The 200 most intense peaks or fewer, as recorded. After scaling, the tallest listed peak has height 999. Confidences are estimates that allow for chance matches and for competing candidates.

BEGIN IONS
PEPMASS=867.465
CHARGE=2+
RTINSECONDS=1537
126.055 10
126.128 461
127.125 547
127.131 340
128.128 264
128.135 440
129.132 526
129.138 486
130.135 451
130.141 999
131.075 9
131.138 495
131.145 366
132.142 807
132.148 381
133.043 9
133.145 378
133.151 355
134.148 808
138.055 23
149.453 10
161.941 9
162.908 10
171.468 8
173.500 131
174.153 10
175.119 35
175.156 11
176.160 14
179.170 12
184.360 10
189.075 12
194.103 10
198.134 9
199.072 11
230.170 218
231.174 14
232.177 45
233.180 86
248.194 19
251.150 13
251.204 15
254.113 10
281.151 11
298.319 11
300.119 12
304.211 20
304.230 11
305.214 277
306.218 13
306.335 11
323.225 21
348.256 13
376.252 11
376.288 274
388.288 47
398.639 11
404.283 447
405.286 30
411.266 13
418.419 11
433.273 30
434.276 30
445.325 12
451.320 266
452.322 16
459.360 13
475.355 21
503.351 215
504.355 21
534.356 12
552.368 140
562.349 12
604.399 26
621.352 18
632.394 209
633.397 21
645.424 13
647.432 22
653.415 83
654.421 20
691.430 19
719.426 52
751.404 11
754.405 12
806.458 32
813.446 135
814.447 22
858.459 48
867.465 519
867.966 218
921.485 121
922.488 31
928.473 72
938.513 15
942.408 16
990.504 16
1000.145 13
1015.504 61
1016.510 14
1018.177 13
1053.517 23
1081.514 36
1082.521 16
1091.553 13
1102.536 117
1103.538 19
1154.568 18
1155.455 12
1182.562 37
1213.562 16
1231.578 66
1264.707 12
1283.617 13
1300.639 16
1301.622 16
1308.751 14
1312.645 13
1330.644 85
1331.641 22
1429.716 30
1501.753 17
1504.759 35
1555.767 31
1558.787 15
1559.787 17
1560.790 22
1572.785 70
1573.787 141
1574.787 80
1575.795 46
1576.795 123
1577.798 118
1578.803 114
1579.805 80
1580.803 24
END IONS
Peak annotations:
reporter: 126.128
reporter: 127.125
reporter: 127.131
reporter: 128.128
reporter: 128.135
reporter: 129.132
reporter: 129.138
reporter: 130.135
reporter: 130.141
reporter: 131.138
reporter: 131.145
reporter: 132.142
reporter: 132.148
Imm-C(cam): 133.043
reporter: 133.145
reporter: 133.151
reporter: 134.148
cleaved tag: 305.214
cleaved tag 13C: 306.218
a1: 376.288
b1: 404.283
b1 13C: 405.286
y1: 451.320
y1 13C: 452.322
a2: 475.355
b2: 503.351
b2 13C: 504.355
y2-H2O: 534.356
y2: 552.368
a3: 604.399
b3: 632.394
b3 13C: 633.397
y3: 653.415
y3 13C: 654.421
a4: 691.430
b4: 719.426
b5: 806.458
y4: 813.446
y4 13C: 814.447
precursor-H2O++: 858.459
precursor++: 867.465
precursor++ 13C: 867.966
b6: 921.485
b6 13C: 922.488
y5: 928.473
y6: 1015.504
y6 13C: 1016.510
a7: 1053.517
b7: 1081.514
b7 13C: 1082.521
y7: 1102.536
y7 13C: 1103.538
a8: 1154.568
b8: 1182.562
y8-H2O: 1213.562
y8: 1231.578
b9: 1283.617
y9-H2O: 1312.645
y9: 1330.644
y9 13C: 1331.641
Match: (tmtpro)-VVESSDC(cam)TTK(tmtpro)
Probability: 99%
Mods: a TMTpro tag on the N-terminus, carbamidomethylation on C7 and a TMTpro tag on K10
Theoretical neutral mass: 1732.9162 Da
Explained intensity: 84%
Protein match: Plasma kallikrein (Klkb1, P14272)
Organism: Rattus norvegicus
Measured neutral mass: 1732.915 Da

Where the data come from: The sample under study is from Rattus norvegicus. Sample details: material: whole brain. Cleavage enzyme: trypsin. Instrument: Orbitrap Fusion, HCD.